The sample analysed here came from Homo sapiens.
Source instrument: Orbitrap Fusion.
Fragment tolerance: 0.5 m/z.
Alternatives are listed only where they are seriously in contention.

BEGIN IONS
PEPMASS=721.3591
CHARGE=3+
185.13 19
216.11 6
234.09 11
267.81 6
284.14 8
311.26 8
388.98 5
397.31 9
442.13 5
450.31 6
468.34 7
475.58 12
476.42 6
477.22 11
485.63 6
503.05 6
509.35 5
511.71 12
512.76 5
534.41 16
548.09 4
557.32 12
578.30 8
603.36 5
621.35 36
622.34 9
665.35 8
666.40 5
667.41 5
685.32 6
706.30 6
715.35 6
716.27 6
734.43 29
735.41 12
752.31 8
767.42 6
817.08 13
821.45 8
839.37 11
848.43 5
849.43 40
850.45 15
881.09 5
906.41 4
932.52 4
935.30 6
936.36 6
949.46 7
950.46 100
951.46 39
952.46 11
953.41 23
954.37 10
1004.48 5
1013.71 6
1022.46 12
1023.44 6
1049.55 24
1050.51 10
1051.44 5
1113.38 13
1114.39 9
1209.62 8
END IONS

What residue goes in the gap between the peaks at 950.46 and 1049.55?
The peaks are 99.09 apart, matching valine (V) with residue mass 99.07.

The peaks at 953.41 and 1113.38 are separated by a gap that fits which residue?
Difference 159.97, in line with cysteine (C) with carbamidomethylation (residue mass 160.03).

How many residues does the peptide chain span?
20 amino acid residues.

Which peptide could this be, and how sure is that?
K[Label:13C(6)15N(2)]PTDGASSSNC[Carbamidomethyl]VTDISHLVR[Label:13C(6)15N(4)]
Match confidence: 0.99

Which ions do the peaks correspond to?
y1	185.13
b2-H2O	216.11
b2	234.09
y4^2	267.81
y2	284.14
y5^2	311.26
y3	397.31
b4	450.31
b10^2	477.22
y4	534.41
b11^2	557.32
b6	578.30
y5-H2O	603.36
y5	621.35
y5 M+1	622.34
b7	665.35
y6	734.43
y6 M+1	735.41
b8	752.31
b9-H2O	821.45
b9	839.37
y7	849.43
y7 M+1	850.45
y8-H2O	932.52
y8	950.46
y8 M+1	951.46
b10	953.41
b10 M+1	954.37
y19-H2O^2	1004.48
y19^2	1013.71
y9	1049.55
y9 M+1	1050.51
b11	1113.38
b11 M+1	1114.39
y10	1209.62

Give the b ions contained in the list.
b2, b4, b6, b7, b8, b9, b10 and b11.

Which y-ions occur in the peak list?
y1, y2, y3, y4, y5, y6, y7, y8, y9, y10 and y19.

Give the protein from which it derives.
Nuclear autoantigenic sperm protein (NASP, P49321), residues 698 to 717.